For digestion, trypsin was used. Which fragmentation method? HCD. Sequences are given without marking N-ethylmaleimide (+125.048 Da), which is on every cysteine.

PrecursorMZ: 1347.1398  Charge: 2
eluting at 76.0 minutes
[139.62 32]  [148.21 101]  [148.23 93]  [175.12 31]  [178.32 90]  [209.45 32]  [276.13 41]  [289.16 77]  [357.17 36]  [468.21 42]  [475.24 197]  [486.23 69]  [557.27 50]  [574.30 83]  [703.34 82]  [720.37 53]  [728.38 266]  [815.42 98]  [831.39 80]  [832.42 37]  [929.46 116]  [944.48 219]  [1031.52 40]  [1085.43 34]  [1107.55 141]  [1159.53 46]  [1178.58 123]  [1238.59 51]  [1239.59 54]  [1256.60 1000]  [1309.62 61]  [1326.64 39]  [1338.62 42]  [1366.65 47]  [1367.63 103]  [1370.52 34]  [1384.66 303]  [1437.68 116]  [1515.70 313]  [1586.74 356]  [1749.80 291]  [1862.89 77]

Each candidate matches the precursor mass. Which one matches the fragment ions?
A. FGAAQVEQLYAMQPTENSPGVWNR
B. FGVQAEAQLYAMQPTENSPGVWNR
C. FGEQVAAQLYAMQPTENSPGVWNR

Candidate A, FGAAQVEQLYAMQPTENSPGVWNR. Matched b and y ions: 22 for A, 20 for B and 20 for C.

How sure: 0.99
What each peak is: {"y1": 175.12, "b3": 276.13, "y2": 289.16, "b5": 475.24, "b6-NH3": 557.27, "b6": 574.30, "b7": 703.34, "y6": 728.38, "y7": 815.42, "b8": 831.39, "y8": 929.46, "b9": 944.48, "b10": 1107.55, "y10": 1159.53, "b11": 1178.58, "y11-H2O": 1238.59, "y11-H2O M+1": 1239.59, "y11": 1256.60, "b12": 1309.62, "prec-NH3(2+)": 1338.62, "y12-H2O": 1366.65, "y12-NH3": 1367.63, "y12": 1384.66, "b13": 1437.68, "y13": 1515.70, "y14": 1586.74, "y15": 1749.80, "y16": 1862.89}